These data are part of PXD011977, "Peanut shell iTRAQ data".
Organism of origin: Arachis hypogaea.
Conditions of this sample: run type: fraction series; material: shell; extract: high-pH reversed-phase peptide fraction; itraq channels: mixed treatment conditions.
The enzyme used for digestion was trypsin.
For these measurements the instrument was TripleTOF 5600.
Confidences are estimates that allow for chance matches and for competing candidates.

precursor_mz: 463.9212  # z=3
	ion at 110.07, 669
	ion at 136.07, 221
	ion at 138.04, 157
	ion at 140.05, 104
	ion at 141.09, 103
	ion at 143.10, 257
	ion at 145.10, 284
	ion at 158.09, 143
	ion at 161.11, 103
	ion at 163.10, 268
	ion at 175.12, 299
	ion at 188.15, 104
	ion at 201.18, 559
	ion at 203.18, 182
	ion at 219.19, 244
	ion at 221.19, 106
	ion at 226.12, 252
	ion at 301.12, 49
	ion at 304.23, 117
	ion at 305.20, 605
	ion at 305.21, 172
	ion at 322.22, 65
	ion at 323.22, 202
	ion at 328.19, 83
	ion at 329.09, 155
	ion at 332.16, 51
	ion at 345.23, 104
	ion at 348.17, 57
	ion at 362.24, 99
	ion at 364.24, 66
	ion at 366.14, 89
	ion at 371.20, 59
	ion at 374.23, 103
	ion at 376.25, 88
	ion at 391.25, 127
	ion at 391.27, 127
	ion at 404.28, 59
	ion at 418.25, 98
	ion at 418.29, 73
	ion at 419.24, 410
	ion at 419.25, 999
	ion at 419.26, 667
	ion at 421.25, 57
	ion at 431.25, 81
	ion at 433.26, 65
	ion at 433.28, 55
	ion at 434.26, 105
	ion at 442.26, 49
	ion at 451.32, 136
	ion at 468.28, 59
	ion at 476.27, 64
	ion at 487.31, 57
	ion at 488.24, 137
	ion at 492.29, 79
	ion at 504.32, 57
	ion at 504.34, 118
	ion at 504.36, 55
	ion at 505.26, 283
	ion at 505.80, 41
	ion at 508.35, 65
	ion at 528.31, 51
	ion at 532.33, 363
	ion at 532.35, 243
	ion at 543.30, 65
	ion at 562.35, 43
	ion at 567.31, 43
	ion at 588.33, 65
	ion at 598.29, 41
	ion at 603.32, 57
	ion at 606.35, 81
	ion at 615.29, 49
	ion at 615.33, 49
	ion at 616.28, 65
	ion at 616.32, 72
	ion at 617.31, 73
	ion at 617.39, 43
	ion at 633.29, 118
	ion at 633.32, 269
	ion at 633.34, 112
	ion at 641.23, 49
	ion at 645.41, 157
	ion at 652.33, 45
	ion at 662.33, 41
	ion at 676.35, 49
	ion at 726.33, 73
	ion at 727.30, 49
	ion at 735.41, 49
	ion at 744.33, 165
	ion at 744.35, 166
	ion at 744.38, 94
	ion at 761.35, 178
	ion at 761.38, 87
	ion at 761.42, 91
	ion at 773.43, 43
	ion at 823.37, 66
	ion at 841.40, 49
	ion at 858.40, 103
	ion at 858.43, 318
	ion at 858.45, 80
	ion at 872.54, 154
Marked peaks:
mz,ion
175.12,y1
345.23,y3
505.26,y4
633.32,y5
761.38,y6
858.43,y7
419.25,b1
158.09,y1-17
616.28,y5-17
744.35,y6-17
841.40,y7-17
391.27,a1
504.34,a2
Leading candidate: [iTRAQ8plex]-NLPQQC[Carbamidomethyl]GLR - high, 99%
Precursor error: -6.0 ppm
Matched intensity: 21%
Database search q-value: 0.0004
Observed mass: 1388.742 Da